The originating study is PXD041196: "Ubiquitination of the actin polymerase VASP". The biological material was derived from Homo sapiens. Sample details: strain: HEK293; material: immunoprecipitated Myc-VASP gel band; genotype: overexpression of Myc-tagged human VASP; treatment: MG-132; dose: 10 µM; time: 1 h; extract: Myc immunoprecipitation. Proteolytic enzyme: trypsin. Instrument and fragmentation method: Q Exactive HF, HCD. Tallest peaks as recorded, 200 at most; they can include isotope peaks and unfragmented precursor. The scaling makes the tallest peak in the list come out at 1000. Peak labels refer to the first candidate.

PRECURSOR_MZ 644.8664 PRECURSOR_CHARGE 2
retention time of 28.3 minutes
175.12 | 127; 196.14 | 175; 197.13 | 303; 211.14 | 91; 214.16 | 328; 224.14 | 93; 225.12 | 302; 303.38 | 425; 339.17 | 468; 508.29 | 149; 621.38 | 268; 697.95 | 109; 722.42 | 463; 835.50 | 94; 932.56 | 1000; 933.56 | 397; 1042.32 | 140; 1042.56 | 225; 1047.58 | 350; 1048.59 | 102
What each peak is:
* 175.12 = y1
* 211.14 = int. PL
* 214.16 = a2
* 224.14 = b2-H2O
* 225.12 = b2-NH3
* 339.17 = b3-H2O
* 508.29 = y4
* 621.38 = y5
* 722.42 = y6
* 835.50 = y7
* 932.56 = y8
* 933.56 = y8 13C
* 1047.58 = y9
* 1048.59 = y9 13C
Hits:
* QLDPLTIYGIR, very strong, 99%
Formula: C59H97N15O17 | Order not shown by the fragments: Q1-L2, Y8-I10